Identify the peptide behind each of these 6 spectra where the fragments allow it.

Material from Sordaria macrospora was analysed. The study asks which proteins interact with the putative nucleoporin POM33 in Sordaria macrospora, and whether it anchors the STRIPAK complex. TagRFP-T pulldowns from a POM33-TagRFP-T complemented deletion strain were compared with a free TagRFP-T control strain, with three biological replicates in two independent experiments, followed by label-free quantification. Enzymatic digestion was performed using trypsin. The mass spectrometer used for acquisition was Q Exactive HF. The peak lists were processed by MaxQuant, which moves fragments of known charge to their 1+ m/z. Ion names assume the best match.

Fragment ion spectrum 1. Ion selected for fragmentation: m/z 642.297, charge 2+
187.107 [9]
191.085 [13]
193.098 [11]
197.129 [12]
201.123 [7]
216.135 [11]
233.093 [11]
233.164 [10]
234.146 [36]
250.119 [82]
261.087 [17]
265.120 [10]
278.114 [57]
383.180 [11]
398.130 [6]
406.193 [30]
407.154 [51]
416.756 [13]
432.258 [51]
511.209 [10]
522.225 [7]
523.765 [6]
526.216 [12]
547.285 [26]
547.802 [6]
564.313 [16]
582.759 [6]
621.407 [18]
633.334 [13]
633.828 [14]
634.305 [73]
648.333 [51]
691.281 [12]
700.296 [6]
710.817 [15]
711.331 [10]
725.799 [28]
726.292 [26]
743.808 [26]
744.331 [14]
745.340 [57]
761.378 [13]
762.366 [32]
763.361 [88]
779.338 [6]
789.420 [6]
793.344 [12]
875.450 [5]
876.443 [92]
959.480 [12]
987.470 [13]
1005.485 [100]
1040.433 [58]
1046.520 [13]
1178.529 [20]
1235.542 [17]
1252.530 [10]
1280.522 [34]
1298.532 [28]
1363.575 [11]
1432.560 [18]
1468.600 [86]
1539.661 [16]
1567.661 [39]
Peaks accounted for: no ion series assigned
Peptide call: not identified
Observed mass: 1282.579 Da

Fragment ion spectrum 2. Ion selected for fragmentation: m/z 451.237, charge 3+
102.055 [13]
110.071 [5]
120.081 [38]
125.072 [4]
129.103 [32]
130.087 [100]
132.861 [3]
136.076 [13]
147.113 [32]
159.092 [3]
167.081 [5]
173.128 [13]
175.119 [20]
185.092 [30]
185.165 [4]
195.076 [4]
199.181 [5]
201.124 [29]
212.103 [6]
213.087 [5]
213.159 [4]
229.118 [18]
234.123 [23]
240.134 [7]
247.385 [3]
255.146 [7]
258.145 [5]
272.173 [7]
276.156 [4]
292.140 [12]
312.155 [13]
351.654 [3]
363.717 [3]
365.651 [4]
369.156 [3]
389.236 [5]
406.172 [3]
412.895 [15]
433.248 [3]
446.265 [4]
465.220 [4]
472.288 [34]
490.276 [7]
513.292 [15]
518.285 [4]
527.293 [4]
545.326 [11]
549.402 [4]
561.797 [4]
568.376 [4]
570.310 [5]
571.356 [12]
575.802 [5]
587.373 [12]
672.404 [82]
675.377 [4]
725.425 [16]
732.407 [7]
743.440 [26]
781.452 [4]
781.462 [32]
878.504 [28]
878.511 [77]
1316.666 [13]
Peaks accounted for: 102.055: Imm-E | 110.071: Imm-H | 120.081: Imm-F | 129.103: y(1)-H2O | 130.087: y(1)-NH3 | 147.113: y(1) | 185.092: a(2) | 195.076: b(2)-H2O | 213.087: b(2) | 258.145: y(2)-H2O | 276.156: y(2) | 389.236: y(3) | 412.895: y(10) 3+ | 490.276: internal-PH(+57.02)VV | 513.292: y(8) 2+ | 561.797: y(9)-NH3 2+ | 570.310: y(9) 2+ | 587.373: y(5) | 732.407: internal-PH(+57.02)VVLE | 781.452: y(6) | 878.511: y(7)
Peptide call: DPNFPH(+57.02)VVLEK, probability 0.75 / none of these, probability 0.25
Observed mass: 1350.689 Da

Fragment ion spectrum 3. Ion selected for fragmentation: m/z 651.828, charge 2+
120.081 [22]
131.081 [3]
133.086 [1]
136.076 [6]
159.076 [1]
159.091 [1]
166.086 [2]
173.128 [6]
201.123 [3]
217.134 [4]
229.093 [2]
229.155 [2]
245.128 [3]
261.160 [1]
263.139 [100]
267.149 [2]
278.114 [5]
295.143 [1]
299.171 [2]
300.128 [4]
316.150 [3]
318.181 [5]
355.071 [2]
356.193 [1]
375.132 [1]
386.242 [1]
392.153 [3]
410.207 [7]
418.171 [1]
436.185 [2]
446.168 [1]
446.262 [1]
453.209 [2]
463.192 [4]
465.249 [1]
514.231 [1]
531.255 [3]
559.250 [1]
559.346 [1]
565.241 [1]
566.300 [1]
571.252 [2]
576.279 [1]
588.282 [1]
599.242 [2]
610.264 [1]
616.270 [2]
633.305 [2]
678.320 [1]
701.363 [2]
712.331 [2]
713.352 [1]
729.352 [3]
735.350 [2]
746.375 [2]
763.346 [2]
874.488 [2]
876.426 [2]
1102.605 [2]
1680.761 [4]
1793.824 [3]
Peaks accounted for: 120.081: Imm-F | 136.076: Imm-Y | 166.086: y(1) | 229.093: internal-NN | 245.128: y(2)-H2O | 261.160: internal-IF | 263.139: y(2) | 267.149: internal-FF-CO | 278.114: b(2) | 295.143: internal-FF | 299.171: internal-NAL | 300.128: internal-NNA | 318.181: internal-GIF | 356.193: internal-NALG | 375.132: b(3)-NH3 | 392.153: b(3) | 410.207: y(3) | 446.168: b(4)-NH3 | 463.192: b(4) | 465.249: internal-GIFF | 559.250: b(5)-NH3 | 576.279: b(5) | 616.270: b(6)-NH3 | 633.305: b(6) | 729.352: b(7)-NH3 | 746.375: b(7) | 876.426: b(8)-NH3
Peptide call: YNNALGIFFPF, probability 0.99
Modifications: none
Formula: C66H87N13O15
Share of listed intensity explained: 73%
From protein: Major facilitator superfamily (MFS) profile domain-containing protein (SMACR_12747, A0A8S8ZWR1)
Observed mass: 1301.641 Da

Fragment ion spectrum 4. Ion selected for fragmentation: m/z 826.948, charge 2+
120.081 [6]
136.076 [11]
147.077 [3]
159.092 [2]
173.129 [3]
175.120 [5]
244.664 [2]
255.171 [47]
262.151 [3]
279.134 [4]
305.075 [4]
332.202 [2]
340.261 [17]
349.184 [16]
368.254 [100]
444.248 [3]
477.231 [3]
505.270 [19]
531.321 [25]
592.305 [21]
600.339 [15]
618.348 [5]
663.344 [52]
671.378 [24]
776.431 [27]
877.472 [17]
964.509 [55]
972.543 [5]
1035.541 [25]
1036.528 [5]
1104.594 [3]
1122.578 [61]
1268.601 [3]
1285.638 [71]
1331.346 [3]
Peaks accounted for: 136.076: Imm-Y | 175.120: y(1) | 255.171: b(2) | 262.151: y(2) | 340.261: a(3) | 349.184: y(3) | 368.254: b(3) | 505.270: y(5) | 531.321: b(4) | 592.305: y(6) | 600.339: b(5)-H2O | 618.348: b(5) | 663.344: y(7) | 671.378: b(6)-H2O | 776.431: b(7) | 877.472: b(8) | 964.509: y(10) | 972.543: b(9)-H2O | 1035.541: y(11) | 1122.578: y(12) | 1268.601: y(13)-NH3 | 1285.638: y(13)
Peptide call: (+27.99)-LLIYSASTLASGVSSR, probability 0.90
Modifications: formylation on the N-terminus
Formula: C72H121N19O25
Share of listed intensity explained: 93%
Observed mass: 1651.881 Da

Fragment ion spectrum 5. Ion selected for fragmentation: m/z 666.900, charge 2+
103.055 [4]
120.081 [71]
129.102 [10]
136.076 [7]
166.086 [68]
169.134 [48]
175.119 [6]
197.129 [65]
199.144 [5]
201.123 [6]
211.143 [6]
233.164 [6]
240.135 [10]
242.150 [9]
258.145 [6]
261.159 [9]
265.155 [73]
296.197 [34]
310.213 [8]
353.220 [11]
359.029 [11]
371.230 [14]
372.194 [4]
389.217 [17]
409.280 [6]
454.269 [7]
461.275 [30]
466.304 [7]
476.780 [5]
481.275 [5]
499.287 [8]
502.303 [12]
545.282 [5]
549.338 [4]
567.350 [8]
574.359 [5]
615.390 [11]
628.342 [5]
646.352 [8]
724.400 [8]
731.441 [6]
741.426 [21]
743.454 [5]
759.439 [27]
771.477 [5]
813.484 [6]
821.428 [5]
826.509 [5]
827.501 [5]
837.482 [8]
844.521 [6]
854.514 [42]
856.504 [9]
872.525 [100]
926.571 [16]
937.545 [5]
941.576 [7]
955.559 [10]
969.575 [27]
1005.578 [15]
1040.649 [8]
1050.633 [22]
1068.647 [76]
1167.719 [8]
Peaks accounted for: 120.081: Imm-F | 166.086: y(1) | 169.134: internal-PV-CO | 197.129: internal-PV | 199.144: internal-VV | 211.143: internal-LP | 233.164: internal-FL-CO | 240.135: b(2)-H2O | 242.150: internal-LQ | 258.145: b(2) | 261.159: internal-FL | 265.155: y(2) | 296.197: internal-PVV | 310.213: internal-LPV | 353.220: b(3)-H2O | 371.230: b(3) | 389.217: internal-LQF | 409.280: internal-LPVV | 461.275: y(4) | 476.780: b(8)-NH3 2+ | 481.275: b(4)-H2O | 499.287: b(4) | 502.303: internal-LQFL | 574.359: y(5) | 628.342: b(5)-H2O | 646.352: b(5) | 731.441: a(6) | 741.426: b(6)-H2O | 759.439: b(6) | 854.514: b(7)-H2O | 872.525: b(7) | 941.576: a(8) | 969.575: b(8) | 1040.649: a(9) | 1050.633: b(9)-H2O | 1068.647: b(9) | 1167.719: b(10)
Peptide call: EKLQFLLPVVF, probability 0.99
Modifications: none
Formula: C67H105N13O15
Share of listed intensity explained: 82%
From protein: Band 7 domain-containing protein (SMACR_07504, A0A8S8ZGI3)
Observed mass: 1331.785 Da

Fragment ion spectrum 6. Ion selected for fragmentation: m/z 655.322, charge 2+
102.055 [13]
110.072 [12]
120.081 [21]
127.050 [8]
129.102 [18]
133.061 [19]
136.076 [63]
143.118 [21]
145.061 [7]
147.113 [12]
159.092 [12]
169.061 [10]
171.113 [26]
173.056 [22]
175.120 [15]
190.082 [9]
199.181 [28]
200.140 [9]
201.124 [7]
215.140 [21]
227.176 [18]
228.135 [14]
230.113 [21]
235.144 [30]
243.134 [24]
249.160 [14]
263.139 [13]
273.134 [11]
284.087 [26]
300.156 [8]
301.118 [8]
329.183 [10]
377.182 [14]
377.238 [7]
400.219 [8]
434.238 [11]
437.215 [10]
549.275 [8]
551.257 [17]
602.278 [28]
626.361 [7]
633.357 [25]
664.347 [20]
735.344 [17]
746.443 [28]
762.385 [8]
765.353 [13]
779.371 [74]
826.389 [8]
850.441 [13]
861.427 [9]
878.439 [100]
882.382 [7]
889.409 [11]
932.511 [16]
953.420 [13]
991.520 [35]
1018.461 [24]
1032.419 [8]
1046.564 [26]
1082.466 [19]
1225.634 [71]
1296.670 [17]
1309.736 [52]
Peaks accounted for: 102.055: Imm-E | 159.092: Imm-W | 175.120: y(1) | 199.181: a(2) | 227.176: b(2) | 434.238: y(4) | 735.344: y(6) | 882.382: y(7) | 953.420: y(8) | 1018.461: y(9)-CH4SO | 1082.466: y(9)
Peptide call: ILEAM(+15.99)WDTASR at M+1, probability 0.90
Modifications: oxidation on M5
Formula: C56H89N15O19S
Share of listed intensity explained: 14%
From protein: PhoD-like phosphatase metallophosphatase domain-containing protein (SMACR_02647, A0A8S9A6Y5)
Observed mass: 1308.629 Da (M+1 peak)